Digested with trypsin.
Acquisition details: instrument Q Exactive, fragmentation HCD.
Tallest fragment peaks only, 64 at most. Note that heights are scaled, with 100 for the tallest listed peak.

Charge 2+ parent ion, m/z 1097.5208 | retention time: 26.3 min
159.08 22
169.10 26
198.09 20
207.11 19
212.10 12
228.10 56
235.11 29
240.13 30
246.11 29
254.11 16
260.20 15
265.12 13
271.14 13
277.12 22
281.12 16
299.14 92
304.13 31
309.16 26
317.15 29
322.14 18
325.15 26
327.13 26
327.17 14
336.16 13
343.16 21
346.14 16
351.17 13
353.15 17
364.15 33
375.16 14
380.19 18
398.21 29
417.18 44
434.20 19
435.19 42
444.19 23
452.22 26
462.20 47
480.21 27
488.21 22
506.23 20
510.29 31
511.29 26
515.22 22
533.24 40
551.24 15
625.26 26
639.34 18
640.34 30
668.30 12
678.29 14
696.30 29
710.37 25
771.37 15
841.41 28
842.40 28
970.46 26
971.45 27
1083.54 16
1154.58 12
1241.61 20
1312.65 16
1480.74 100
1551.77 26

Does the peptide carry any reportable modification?
No, none to report.

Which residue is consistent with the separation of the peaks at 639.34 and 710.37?
Difference 71.03, in line with alanine (A) (residue mass 71.04).

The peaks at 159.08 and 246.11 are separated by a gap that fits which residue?
The match is serine (S): gap 87.03, residue mass 87.03.

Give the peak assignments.
260.20: y2 | 510.29: y4 | 639.34: y5 | 710.37: y6 | 841.41: y7 | 970.46: y8 | 1083.54: y9 | 1154.58: y10 | 1241.61: y11 | 1312.65: y12 | 1480.74: y14 | 1551.77: y15 | 159.08: b2 | 246.11: b3 | 317.15: b4 | 480.21: b5 | 228.10: b3-H2O | 299.14: b4-H2O | 462.20: b5-H2O | 625.26: b6-H2O | 696.30: b7-H2O | 452.22: a5 | 169.10: internal AP | 207.11: internal AY-CO | 235.11: internal AY | 240.13: internal APA | 304.13: internal SAY-H2O | 322.14: internal SAY | 327.13: internal YY | 327.17: internal PAAS | 511.29: internal PAASAI | 971.45: y8 13C

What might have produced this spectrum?
#1 TGSAYYAPAASAIEMAESYLK (firm, 99%)

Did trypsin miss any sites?
Missed cleavages: none.